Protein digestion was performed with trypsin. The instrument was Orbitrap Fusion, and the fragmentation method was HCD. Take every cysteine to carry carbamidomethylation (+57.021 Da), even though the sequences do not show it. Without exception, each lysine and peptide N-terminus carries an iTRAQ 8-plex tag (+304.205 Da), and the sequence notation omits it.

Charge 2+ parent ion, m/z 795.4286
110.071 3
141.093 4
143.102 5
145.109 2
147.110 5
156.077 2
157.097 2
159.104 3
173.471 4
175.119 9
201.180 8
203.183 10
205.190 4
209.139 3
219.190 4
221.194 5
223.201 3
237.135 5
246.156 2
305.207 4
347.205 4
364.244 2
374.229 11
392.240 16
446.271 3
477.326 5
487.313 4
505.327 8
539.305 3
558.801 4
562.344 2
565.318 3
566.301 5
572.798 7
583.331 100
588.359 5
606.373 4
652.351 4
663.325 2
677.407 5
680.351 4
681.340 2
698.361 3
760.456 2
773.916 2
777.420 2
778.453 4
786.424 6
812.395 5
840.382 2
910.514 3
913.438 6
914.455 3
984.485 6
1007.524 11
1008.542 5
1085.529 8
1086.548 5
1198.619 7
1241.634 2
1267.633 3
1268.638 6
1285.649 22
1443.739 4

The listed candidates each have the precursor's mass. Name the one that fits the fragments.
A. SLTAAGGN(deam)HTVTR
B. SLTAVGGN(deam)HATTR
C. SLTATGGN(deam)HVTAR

(C)

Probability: 99%
Interpreted peaks: 583.331 y5, 392.240 b1, 1007.524 b8, 175.119 y1, 505.327 b2, 1085.529 y11, 1198.619 y12, 572.798 b9++, 786.424 parent-H2O++, 913.438 y9, 984.485 y10, 566.301 y5-NH3, 237.135 int(HV), 477.326 a2, 677.407 b4, 812.395 y8, 588.359 b3-H2O, 606.373 b3, 487.313 b2-H2O, 347.205 y3, 778.453 b5, 680.351 y6-H2O, 110.071 imm(H), 446.271 y4, 698.361 y6, 565.318 y5-H2O, 209.139 int(HV-CO), 364.244 a1, 681.340 y6-NH3, 760.456 b5-H2O, 246.156 y2